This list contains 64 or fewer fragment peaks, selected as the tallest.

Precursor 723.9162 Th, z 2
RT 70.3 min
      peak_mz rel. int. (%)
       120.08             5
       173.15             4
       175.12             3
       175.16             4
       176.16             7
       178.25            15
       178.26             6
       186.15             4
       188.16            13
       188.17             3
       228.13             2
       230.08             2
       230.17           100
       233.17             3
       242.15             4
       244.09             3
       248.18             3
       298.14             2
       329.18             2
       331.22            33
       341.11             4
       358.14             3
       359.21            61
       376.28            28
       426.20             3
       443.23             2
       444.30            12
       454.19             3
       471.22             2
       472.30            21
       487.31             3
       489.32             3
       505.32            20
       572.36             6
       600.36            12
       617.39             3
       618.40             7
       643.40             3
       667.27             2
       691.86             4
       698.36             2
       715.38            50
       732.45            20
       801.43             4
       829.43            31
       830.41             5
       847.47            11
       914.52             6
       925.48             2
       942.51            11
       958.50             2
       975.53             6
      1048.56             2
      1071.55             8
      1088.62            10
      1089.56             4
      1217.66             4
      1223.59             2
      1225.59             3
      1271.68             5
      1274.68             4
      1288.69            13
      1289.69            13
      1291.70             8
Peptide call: (+229.16)-ELQDNIEK(+229.16)
Conf.: confident, 99%
Chemical formula: C57[13C]8H109N13[15N]2O21
Calculated monoisotopic mass: 1445.8132 Da
Explained intensity: 75%
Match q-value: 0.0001
Measured neutral mass: 1445.818 Da
Stretches of unproven order: none
Interpreted peaks: {"228.13": "internal-NI", "230.08": "internal-DN", "230.17": "whole tag", "242.15": "internal-LQ", "244.09": "internal-QD", "331.22": "a1", "358.14": "internal-QDN", "359.21": "b1", "376.28": "y1", "444.30": "a2", "471.22": "internal-LQDN", "472.30": "b2", "487.31": "y2-H2O", "505.32": "y2", "572.36": "a3", "600.36": "b3", "618.40": "y3", "698.36": "b4-NH3", "715.38": "b4", "732.45": "y4", "801.43": "a5", "829.43": "b5", "847.47": "y5", "914.52": "a6", "925.48": "b6-NH3", "942.51": "b6", "958.50": "y6-NH3", "975.53": "y6", "1071.55": "b7", "1088.62": "y7"}

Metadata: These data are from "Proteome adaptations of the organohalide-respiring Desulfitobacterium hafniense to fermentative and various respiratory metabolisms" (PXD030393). This one is from Desulfitobacterium hafniense DCB-2. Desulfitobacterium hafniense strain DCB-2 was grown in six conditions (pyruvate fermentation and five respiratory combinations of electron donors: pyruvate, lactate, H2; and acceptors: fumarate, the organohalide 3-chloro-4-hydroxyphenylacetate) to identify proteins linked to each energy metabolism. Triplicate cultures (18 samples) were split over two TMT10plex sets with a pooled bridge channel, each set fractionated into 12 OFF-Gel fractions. Enzymatic digestion was performed using trypsin. Fragmentation: HCD; instrument: Orbitrap Fusion Lumos.